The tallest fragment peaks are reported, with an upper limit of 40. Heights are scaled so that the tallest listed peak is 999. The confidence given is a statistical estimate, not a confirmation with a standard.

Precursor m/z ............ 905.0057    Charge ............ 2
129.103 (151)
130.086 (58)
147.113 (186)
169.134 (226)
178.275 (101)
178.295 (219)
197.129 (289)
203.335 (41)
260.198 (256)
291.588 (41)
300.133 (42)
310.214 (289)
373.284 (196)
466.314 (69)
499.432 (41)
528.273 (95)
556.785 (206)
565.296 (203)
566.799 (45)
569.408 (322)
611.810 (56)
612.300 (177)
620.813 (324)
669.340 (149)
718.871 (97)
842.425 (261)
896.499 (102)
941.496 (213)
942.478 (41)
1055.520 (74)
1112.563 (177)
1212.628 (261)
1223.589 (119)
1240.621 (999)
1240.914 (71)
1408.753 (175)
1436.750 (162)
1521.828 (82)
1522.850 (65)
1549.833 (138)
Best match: RPLVC[+57.0215]SEVNGQPVLLK
Assignment confidence: very high
Calculated monoisotopic mass: 1807.9978 Da | Error: -0.5 ppm | Explained intensity: 87% | Backbone bonds with an ion: 10 of 15 | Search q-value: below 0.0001 | Organism: Mus musculus | Residues whose order the peaks leave open: R1-V4, C5-E7
Annotated peaks: 147.113 (y1), 260.198 (y2), 373.284 (y3), 569.408 (y5), 466.314 (b4), 842.425 (b7), 941.496 (b8), 1055.520 (b9), 528.273 (b9^2), 1112.563 (b10), 556.785 (b10^2), 1240.621 (b11), 620.813 (b11^2), 669.340 (b12^2), 1436.750 (b13), 718.871 (b13^2), 1549.833 (b14), 129.103 (y1-H2O), 130.086 (y1-NH3), 1223.589 (b11-NH3), 611.810 (b11-H2O^2), 612.300 (b11-NH3^2), 1212.628 (a11), 1408.753 (a13), 1521.828 (a14), 896.499 (parent-NH3^2), 169.134 (int(PV-CO)), 197.129 (int(PV)), 300.133 (int(NGQ)), 310.214 (int(PLV))

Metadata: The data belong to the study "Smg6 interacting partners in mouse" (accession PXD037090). Sample species: Mus musculus. Sample conditions: material: chromatoid body from testis; genotype: control (Smg6 floxed, Ngn3-Cre negative); extract: DDX4 immunoprecipitation (chromatoid body isolation). Protease: trypsin. Fragment spectra were generated by HCD and measured on LTQ Orbitrap Elite.